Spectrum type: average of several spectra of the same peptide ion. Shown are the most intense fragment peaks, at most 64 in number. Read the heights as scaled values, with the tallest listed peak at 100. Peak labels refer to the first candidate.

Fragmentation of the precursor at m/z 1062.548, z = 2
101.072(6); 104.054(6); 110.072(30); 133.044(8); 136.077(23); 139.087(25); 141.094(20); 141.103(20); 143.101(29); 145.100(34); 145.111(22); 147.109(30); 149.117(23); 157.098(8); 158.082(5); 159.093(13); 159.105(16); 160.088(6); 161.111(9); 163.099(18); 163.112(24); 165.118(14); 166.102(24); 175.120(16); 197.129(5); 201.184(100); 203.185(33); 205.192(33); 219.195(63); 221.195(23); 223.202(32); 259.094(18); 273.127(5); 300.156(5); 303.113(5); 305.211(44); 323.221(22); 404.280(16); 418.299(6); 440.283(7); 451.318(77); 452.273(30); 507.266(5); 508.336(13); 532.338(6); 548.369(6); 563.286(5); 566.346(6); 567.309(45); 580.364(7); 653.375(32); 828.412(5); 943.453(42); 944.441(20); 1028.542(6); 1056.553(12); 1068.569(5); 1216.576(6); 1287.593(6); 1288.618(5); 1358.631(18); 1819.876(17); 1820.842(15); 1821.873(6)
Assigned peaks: 451.318 (y1), 566.346 (y2), 653.375 (y3), 1068.569 (y7), 452.273 (b1), 567.309 (b2), 828.412 (b4), 943.453 (b5), 1056.553 (b6), 1216.576 (b7), 1287.593 (b8), 1358.631 (b9), 1028.542 (a6), 303.113 (int(C[Carbamidomethyl]AA)), 133.044 (Imm-C(cam)), 305.211 (tag ion), 944.441 (b5 M+1), 1288.618 (b8 M+1)
Best match: [iTRAQ8plex]-FDFNDIC[Carbamidomethyl]AAISDK[iTRAQ8plex] (prob. 99%)
Matched intensity: 30%
From protein: Nucleoside triphosphate pyrophosphohydrolase (mazG, P0AEY3)
Species: Escherichia coli
Residues whose order the peaks leave open: F3-N4

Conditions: Sample origin: Escherichia coli. Ion dissociation was performed by HCD.